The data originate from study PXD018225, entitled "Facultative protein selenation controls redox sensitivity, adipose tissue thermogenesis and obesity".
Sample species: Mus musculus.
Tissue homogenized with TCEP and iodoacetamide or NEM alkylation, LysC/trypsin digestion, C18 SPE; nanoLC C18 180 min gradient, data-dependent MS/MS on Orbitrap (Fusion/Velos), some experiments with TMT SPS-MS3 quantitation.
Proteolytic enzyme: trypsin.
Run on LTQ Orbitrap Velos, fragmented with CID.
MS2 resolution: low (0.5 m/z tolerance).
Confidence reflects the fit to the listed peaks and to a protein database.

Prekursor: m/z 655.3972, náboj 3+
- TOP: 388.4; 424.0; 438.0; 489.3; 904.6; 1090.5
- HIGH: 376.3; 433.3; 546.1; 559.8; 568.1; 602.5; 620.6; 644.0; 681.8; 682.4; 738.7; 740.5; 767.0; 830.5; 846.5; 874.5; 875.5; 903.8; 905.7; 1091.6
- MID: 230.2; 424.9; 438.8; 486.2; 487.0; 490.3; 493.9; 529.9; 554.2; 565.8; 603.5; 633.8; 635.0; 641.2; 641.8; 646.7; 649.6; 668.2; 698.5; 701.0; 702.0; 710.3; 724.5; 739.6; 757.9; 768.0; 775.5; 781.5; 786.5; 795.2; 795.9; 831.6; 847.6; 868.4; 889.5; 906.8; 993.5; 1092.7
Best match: (tmt)-K(tmt)MGVPYC(nem)IIK(tmt), 99%
PTMs: a TMT 6/10/11-plex tag on the N-terminus, a TMT 6/10/11-plex tag on K1, N-ethylmaleimide on C7 and a TMT 6/10/11-plex tag on K10
Elemental formula: C83[13C]12H157N16[15N]3O20S2
Mass error: +4.6 ppm
Explained intensity: 49%
Neutral mass: 1963.170 Da
Peak assignments:
376.3: y1+ +K(tmt)
489.3: y2+ +I
602.5: y3+ +I
830.5: y4+ +C(nem)
993.5: y5+ +Y
1090.5: y6+ +P
546.1: y6++
775.5: b3+ +(tmt)-K(tmt)MG
388.4: b3++
874.5: b4+ +V
438.0: b4++
486.2: b5++ +P
568.1: b6++ +Y
681.8: b7++ +C(nem)
738.7: b8++ +I
795.2: b9++ +I
846.5: a4+
649.6: parent-H2O+++
490.3: y2+ 13C
603.5: y3+ 13C
831.6: y4+ 13C
875.5: b4+ 13C
1091.6: y6+ 13C